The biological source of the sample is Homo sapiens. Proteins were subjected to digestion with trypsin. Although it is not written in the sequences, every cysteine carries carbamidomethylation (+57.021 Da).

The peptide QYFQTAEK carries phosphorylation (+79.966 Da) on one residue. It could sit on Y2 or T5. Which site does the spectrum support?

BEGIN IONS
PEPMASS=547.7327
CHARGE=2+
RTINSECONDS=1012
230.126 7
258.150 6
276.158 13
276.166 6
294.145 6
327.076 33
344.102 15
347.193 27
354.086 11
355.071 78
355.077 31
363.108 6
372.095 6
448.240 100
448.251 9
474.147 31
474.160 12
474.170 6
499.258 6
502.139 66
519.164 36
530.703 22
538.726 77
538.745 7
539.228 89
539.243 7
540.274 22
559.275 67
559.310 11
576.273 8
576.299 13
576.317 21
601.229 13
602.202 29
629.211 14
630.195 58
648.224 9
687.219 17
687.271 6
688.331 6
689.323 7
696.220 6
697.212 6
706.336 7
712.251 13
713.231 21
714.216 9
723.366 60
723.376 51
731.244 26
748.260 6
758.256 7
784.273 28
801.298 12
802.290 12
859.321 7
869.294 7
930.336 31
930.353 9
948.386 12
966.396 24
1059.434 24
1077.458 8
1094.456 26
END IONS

Ion(s) y4 at 448.240, b3 at 519.164 and y6 at 723.366: match for Y2, no match for T5. The modification sits at Y2, so the peptide is QY(ph)FQTAEK.

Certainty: 0.99
What each peak is: 276.158 y2, 347.193 y3, 448.240 y4, 576.299 y5, 723.366 y6, 966.396 y7, 372.095 b2, 519.164 b3, 559.275 y5-NH3, 706.336 y6-NH3, 948.386 y7-H2O, 354.086 b2-H2O, 355.071 b2-NH3, 502.139 b3-NH3, 629.211 b4-H2O, 630.195 b4-NH3, 731.244 b5-NH3, 801.298 b6-H2O, 930.336 b7-H2O, 344.102 a2, 538.726 prec-H2O++, 1094.456 prec, 539.228 prec-H2O++ isotope